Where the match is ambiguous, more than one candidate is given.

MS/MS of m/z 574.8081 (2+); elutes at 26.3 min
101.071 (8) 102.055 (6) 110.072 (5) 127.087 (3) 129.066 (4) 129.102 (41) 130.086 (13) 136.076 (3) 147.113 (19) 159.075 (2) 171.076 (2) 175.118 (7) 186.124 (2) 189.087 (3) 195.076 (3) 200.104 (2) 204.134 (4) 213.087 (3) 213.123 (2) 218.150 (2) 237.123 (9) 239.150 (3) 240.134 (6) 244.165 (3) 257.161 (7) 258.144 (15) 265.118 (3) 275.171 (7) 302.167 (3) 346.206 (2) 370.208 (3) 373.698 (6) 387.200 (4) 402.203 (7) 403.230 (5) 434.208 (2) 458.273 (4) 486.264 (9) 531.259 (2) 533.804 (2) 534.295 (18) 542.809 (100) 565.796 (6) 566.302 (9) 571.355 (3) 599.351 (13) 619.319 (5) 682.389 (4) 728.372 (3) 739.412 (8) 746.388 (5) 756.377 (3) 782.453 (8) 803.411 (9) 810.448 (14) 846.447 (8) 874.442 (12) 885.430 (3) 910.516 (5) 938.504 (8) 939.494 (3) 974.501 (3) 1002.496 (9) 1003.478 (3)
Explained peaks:
m/z 101.07: Q immonium
m/z 102.06: E immonium
m/z 129.10: y1-18
m/z 130.09: y1-17
m/z 147.11: y1
m/z 257.16: y2-18
m/z 258.14: y2-17
m/z 275.17: y2
m/z 346.21: y3
m/z 373.70: b6(2+)
m/z 387.20: b3
m/z 402.20: b7(2+)
m/z 403.23: y4
m/z 458.27: a4
m/z 486.26: b4
m/z 542.81: precursor-64(2+)
m/z 565.80: precursor-18(2+)
m/z 566.30: precursor-17(2+)
m/z 571.36: a5
m/z 599.35: b5
m/z 682.39: b6-64
m/z 728.37: b6-18
m/z 739.41: b7-64
m/z 746.39: b6
m/z 803.41: b7
m/z 810.45: b8-64
m/z 846.45: a8
m/z 874.44: b8
m/z 938.50: b9-64
m/z 974.50: y9-18
m/z 1002.50: b9
Likeliest peptide: RTEVLM(+15.99)GAQK
Estimated confidence: confident
Formula: C47H85N15O16S; Calculated mass: 1147.6019 Da; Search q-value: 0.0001; Species: Mus musculus; Measured neutral mass: 1147.602 Da; Stretches of unproven order: R1-E3

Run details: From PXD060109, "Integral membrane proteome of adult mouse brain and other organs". The sample derives from Mus musculus. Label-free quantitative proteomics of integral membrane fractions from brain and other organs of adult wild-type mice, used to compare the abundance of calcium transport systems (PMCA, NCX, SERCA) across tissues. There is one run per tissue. The sample: genotype: wild type; material: bladder; extract: integral membrane fraction (carbonate-extracted); time: adult. Cleaved with trypsin.